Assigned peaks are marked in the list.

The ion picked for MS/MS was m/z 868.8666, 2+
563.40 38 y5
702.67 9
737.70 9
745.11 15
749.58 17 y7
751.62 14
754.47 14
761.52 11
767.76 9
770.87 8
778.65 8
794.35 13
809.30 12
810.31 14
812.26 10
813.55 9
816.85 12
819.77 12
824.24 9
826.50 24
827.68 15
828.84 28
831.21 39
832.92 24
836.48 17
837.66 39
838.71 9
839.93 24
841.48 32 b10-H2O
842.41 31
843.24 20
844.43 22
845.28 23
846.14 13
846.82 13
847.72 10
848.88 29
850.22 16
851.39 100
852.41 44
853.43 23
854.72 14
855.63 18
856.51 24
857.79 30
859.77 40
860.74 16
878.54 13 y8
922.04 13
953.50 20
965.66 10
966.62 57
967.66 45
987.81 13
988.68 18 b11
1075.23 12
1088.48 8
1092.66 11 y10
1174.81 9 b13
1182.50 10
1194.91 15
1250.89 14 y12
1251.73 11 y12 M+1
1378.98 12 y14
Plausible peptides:
1. DDGAGAGTDVESVGDESR	90%
Monoisotopic mass: 1735.7133 Da | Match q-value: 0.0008 | Precursor neutral mass: 1735.719 Da | Residues whose order the peaks leave open: D1-A4, G5-A6, G7-T8, D9-V10, S12-V13, G14-R18

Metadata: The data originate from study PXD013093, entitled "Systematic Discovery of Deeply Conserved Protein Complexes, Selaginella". Sampled organism(s): Selaginella moellendorffii. Recorded for this sample: run type: fraction series; material: green tissue; extract: native protein extract, size exclusion chromatography; fraction: SEC fraction 04. enzyme=trypsin. Instrument for these spectra: Orbitrap Fusion Lumos. MS2 resolution: low (0.5 m/z tolerance).